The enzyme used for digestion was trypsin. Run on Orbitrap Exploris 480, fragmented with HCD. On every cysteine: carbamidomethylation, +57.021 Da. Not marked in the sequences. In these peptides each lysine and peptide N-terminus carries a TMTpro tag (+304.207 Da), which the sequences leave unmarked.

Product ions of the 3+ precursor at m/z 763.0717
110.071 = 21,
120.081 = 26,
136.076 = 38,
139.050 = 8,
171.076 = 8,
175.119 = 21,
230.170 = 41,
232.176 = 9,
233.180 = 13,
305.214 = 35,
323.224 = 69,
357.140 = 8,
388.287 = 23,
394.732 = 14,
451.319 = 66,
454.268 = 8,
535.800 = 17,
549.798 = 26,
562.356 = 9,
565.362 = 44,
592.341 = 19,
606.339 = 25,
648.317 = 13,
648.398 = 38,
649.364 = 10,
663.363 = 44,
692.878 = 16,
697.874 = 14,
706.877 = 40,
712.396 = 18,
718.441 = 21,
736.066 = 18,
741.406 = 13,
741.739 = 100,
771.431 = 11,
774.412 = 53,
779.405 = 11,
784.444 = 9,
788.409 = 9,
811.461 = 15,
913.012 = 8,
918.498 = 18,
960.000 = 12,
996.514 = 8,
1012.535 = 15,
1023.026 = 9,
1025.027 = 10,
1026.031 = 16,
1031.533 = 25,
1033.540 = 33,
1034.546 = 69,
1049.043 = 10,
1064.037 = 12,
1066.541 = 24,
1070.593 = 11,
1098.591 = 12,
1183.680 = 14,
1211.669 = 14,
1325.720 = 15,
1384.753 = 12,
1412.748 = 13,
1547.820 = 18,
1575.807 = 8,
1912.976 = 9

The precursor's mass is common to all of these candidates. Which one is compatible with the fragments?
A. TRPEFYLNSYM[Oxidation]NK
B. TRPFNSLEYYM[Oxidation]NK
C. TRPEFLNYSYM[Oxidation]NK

Pick A, TRPEFYLNSYM[Oxidation]NK.

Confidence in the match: confident
Assignments: 741.74 parent-CH4SO^3, 451.32 y1, 663.36 b8^2, 565.36 y2, 706.88 b9^2, 648.40 y3-CH4SO, 136.08 immonium Y, 305.21 intact tag, 549.80 b6^2, 120.08 immonium F, 606.34 b7^2, 918.50 b5-NH3, 712.40 y3, 1547.82 a10, 811.46 y4-CH4SO, 1325.72 b8, 1012.54 y6-CH4SO, 394.73 b4^2, 697.87 b9-H2O^2, 1183.68 a7, 1211.67 b7, 1412.75 b9, 1384.75 a9, 1098.59 b6, 1070.59 a6, 771.43 b4-NH3, 779.41 b10-H2O^2, 788.41 b10^2, 1575.81 b10